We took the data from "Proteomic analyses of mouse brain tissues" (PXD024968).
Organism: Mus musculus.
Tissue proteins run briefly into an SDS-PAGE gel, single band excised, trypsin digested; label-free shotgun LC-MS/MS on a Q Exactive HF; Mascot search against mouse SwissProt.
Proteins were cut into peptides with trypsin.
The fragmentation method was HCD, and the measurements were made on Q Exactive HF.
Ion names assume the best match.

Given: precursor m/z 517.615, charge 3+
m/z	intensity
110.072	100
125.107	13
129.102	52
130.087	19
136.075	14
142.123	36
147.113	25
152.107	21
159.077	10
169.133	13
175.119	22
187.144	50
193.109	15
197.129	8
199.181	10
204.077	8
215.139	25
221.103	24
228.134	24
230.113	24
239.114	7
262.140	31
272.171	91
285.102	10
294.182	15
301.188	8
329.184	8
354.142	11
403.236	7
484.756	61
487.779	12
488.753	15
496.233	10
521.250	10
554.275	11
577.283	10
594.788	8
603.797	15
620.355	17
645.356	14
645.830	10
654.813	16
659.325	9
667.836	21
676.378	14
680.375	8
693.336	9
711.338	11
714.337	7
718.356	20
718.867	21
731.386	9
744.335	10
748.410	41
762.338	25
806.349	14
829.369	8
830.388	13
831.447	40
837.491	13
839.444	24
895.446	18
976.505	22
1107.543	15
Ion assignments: 110.072 -> imm. H, 129.102 -> y1-H2O, 130.087 -> y1-NH3, 147.113 -> y1, 262.140 -> y2, 487.779 -> b8++, 577.283 -> y5, 645.356 -> b11++, 714.337 -> y6, 829.369 -> y7, 837.491 -> b7
Leading candidate: RKPLNIDHLSDDK (good)
Mods: none | Formula: C66H111N21O22 | Monoisotopic mass: 1549.8213 Da | Share of listed intensity explained: 23% | Backbone bonds with an ion: 5 of 12 | Neutral mass: 1549.823 Da